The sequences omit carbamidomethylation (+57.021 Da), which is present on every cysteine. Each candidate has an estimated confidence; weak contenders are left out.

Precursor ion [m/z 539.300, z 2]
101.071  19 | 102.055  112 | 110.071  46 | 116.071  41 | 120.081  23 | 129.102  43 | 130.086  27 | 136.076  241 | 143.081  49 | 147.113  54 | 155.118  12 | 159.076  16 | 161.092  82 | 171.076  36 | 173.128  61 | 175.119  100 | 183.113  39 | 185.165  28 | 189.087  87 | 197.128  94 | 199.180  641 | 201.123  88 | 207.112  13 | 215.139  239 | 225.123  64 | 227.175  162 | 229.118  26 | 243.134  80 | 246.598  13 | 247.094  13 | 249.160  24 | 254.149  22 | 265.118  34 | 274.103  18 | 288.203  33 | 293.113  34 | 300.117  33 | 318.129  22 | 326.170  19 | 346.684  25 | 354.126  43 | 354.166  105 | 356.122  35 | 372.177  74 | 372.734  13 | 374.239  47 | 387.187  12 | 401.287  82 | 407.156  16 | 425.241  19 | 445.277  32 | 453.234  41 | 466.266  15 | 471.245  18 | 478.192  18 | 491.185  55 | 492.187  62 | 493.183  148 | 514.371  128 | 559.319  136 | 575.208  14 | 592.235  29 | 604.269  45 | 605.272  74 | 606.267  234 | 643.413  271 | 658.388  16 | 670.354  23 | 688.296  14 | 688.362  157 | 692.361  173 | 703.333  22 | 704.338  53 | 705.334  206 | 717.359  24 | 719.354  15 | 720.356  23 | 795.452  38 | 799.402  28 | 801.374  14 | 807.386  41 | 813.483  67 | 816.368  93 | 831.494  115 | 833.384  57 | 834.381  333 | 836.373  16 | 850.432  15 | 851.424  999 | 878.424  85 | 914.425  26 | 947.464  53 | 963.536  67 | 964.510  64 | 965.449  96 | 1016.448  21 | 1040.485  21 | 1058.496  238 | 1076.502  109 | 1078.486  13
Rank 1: LIYENANLK
Confidence in the match: 0.99
Mods: none; Elemental formula: C49H80N12O15; Theoretical neutral mass: 1076.5866 Da; Intensity explained: 35%; Precursor neutral mass: 1076.585 Da
Fragment ions:
| m/z | ion |
|---|---|
| 102.055 | E immonium |
| 129.102 | y1-H2O |
| 130.086 | y1-NH3 |
| 136.076 | Y immonium |
| 147.113 | y1 |
| 199.180 | a2 |
| 227.175 | b2 |
| 374.239 | y3 |
| 407.156 | int(YEN) |
| 445.277 | y4 |
| 478.192 | int(YENA) |
| 559.319 | y5 |
| 670.354 | y6-H2O |
| 688.362 | y6 |
| 801.374 | b7-NH3 |
| 851.424 | y7 |
| 964.510 | y8 |

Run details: The biological material was derived from Nicotiana benthamiana. Sample details: material: leaf nuclear fractions and isolated Cajal bodies; extract: fluorescence-activated sorted nuclei and particles, crosslink reversed; method: label-free, Orbitrap Exploris 480, top20 HCD; pooled peak list. The proteins underwent trypsin digestion. Processing: isotope clusters collapsed and converted to charge 1; other peaks left as measured.